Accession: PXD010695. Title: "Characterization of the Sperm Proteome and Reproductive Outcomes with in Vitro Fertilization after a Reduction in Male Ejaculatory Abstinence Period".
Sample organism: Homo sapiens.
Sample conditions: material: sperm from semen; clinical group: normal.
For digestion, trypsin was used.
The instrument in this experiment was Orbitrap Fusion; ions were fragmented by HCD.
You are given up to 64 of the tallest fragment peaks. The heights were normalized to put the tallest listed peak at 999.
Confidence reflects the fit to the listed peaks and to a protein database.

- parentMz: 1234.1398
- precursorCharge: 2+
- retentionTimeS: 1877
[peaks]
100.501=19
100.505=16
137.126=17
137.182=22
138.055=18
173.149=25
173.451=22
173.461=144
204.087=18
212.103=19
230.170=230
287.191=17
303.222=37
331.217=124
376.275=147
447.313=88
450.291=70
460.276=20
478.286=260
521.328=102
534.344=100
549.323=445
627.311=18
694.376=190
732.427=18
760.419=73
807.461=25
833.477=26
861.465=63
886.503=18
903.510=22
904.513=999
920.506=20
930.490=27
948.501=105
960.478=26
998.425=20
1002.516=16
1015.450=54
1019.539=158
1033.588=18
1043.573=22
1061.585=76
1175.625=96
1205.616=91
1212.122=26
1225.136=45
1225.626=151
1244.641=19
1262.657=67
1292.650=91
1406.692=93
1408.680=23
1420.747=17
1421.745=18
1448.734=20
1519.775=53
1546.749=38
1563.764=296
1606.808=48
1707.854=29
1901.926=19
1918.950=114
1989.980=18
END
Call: (+229.16)-TFAPNTSLNSWDPIC(+57.02)SAK(+229.16)
Conf.: 99%
Mods: a TMT 6/10/11-plex tag on the N-terminus, carbamidomethylation on C15 and a TMT 6/10/11-plex tag on K18
Calculated mass: 2466.2619 Da
Bonds covered: 16 of 17
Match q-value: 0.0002
From protein: Sperm-associated microtubule inner protein 4 (SPMIP4, Q8N865)
Position in protein: 247-264
Precursor neutral mass: 2466.265 Da
Order taken from the database: P4-N5
Identified fragments: {"y1": 376.275, "y2": 447.313, "y3": 534.344, "y4": 694.376, "y5": 807.461, "y6": 904.513, "y7": 1019.539, "y8": 1205.616, "y9": 1292.650, "y10": 1406.692, "y11": 1519.775, "y12": 1606.808, "y13": 1707.854, "y15": 1918.950, "y16": 1989.980, "b1": 331.217, "b2": 478.286, "b3": 549.323, "b5": 760.419, "b6": 861.465, "b7": 948.501, "b8": 1061.585, "b9": 1175.625, "b10": 1262.657, "b11": 1448.734, "b12": 1563.764, "y6-H2O": 886.503, "y7-NH3": 1002.516, "y15-NH3": 1901.926, "b2-H2O": 460.276, "b7-H2O": 930.490, "b8-H2O": 1043.573, "b10-H2O": 1244.641, "b12-NH3": 1546.749, "a1": 303.222, "a2": 450.291, "a3": 521.328, "a5": 732.427, "a6": 833.477, "a7": 920.506, "a8": 1033.588, "a11": 1420.747, "prec-H2O++": 1225.136, "prec-NH3++": 1225.626, "int PN": 212.103, "int PNTSLN": 627.311, "tag ion": 230.170, "a11 M+1": 1421.745}